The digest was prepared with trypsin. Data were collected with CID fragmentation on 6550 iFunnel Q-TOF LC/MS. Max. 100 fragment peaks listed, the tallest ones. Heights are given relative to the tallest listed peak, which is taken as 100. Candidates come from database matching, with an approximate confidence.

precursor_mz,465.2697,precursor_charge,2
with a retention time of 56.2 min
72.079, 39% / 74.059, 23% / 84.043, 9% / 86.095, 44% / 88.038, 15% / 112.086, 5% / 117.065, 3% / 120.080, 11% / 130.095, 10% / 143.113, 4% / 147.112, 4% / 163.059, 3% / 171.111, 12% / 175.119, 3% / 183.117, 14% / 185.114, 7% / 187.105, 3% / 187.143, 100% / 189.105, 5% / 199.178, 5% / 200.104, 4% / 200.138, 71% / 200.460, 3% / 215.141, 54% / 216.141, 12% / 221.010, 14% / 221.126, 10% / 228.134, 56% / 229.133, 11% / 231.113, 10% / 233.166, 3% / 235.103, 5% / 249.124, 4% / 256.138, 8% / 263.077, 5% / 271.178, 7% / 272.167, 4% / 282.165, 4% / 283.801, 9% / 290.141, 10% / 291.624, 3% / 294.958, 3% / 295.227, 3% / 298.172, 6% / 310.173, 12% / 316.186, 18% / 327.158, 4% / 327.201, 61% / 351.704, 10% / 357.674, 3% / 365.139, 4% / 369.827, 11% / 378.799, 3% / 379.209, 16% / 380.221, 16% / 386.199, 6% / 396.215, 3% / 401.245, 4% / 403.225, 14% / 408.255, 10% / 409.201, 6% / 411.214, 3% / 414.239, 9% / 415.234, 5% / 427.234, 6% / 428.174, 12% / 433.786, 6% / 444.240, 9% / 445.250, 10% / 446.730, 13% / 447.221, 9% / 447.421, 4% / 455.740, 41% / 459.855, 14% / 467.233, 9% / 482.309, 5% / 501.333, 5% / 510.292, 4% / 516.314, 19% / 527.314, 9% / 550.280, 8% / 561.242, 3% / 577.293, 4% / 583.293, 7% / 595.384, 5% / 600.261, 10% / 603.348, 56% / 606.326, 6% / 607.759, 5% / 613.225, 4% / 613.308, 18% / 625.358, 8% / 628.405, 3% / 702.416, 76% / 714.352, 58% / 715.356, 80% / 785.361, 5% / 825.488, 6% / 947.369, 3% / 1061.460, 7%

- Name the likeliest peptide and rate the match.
  NLVSLIDR (90%)

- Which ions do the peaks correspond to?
  175.119 [y1], 290.141 [y2], 403.225 [y3], 516.314 [y4], 603.348 [y5], 702.416 [y6], 351.704 [y6^2+], 408.255 [y7^2+], 228.134 [b2], 327.201 [b3], 414.239 [b4], 527.314 [b5], 386.199 [y3-NH3], 310.173 [b3-NH3], 510.292 [b5-NH3], 200.138 [a2], 72.079 [immonium V], 86.095 [immonium L/I], 88.038 [immonium D], 112.086 [immonium R-NH3]